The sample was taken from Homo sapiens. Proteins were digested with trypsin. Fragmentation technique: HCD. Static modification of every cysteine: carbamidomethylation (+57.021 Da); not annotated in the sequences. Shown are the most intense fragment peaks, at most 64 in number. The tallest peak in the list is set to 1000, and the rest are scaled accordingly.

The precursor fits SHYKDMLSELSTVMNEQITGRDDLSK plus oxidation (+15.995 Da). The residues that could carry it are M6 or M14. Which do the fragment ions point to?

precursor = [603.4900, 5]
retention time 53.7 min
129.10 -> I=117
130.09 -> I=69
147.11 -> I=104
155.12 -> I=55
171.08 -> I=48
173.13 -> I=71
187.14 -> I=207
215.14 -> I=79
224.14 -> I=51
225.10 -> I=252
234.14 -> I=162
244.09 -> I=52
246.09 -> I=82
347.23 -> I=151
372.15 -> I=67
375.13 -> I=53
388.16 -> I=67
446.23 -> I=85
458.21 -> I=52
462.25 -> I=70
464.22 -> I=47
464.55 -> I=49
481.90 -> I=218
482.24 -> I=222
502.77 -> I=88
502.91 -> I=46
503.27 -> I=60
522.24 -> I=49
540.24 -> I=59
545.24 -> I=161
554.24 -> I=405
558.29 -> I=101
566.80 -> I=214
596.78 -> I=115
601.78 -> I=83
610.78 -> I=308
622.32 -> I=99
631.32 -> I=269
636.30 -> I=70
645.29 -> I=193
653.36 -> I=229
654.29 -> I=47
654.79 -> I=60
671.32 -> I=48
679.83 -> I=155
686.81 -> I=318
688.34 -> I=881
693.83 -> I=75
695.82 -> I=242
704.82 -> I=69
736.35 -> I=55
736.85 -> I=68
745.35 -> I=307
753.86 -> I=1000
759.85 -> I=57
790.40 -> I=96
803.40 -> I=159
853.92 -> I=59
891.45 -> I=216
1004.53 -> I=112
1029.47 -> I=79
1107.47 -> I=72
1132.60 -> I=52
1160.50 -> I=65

ion(s): b_9 2+ at 554.24, b_10 2+ at 610.78 and y_13 2+ at 753.86 | fits: M6 | does not fit: M14. Modification site M6, peptide SHYKDM(ox)LSELSTVMNEQITGRDDLSK.

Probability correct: 0.99
Peaks accounted for:
147.11 y_1
234.14 y_2
347.23 y_3
462.25 y_4
790.40 y_7
891.45 y_8
446.23 y_8 2+
1004.53 y_9
502.77 y_9 2+
1132.60 y_10
566.80 y_10 2+
631.32 y_11 2+
688.34 y_12 2+
753.86 y_13 2+
502.91 y_13 3+
803.40 y_14 2+
853.92 y_15 2+
225.10 b_2
388.16 b_3
1107.47 b_9
554.24 b_9 2+
610.78 b_10 2+
654.29 b_11 2+
704.82 b_12 2+
129.10 y_1-H2O
130.09 y_1-NH3
558.29 y_10-NH3 2+
622.32 y_11-H2O 2+
679.83 y_12-NH3 2+
545.24 b_9-H2O 2+
601.78 b_10-H2O 2+
645.29 b_11-H2O 2+
695.82 b_12-H2O 2+
745.35 b_13-H2O 2+
187.14 int. IT-CO
215.14 int. IT
244.09 int. NE
246.09 int. MN
372.15 int. NEQ
375.13 int. MNE
654.79 b_11 2+ iso1